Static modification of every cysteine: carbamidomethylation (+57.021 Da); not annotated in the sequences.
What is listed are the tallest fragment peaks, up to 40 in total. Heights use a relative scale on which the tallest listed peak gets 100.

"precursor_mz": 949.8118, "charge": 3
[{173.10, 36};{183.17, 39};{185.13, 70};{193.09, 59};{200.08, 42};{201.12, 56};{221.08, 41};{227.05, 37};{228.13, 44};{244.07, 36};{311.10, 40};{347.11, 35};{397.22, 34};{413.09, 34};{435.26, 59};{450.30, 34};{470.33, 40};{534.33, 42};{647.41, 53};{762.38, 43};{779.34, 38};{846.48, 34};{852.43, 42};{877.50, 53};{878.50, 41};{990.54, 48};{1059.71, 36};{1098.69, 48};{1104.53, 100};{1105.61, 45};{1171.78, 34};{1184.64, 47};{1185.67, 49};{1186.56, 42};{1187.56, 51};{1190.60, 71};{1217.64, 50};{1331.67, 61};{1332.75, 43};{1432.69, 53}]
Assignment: GYGSIYFEGDVNLTNLNLDDIVHIR(+10.01), probability 0.99
PTMs: a heavy SILAC label on R25
Chemical formula: C121[13C]6H193N29[15N]4O41
Error: +0.7 ppm
Cleavages seen: 12 of 24
Protein: Nuclear pore complex protein Nup98-Nup96 (NUP98, P52948)
Protein positions: 771-795
Order not shown by the fragments: G1-Y2, G3-I5, Y6-L13, L16-N17, H23-I24
Matched peaks:
* 185.13 = y1
* 435.26 = y3
* 534.33 = y4
* 647.41 = y5
* 762.38 = y6
* 877.50 = y7
* 990.54 = y8
* 1217.64 = y10
* 1331.67 = y11
* 1432.69 = y12
* 1185.67 = y20^2
* 221.08 = b2
* 347.11 = b4-H2O
* 193.09 = a2
* 1104.53 = y9 or y19^2
* 1332.75 = y11 13C

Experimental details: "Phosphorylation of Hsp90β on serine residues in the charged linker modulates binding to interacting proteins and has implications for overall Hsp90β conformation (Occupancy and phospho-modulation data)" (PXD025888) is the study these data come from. The sample was taken from Homo sapiens. Measured on Orbitrap Fusion. Fragment m/z values are accurate only to about 0.5.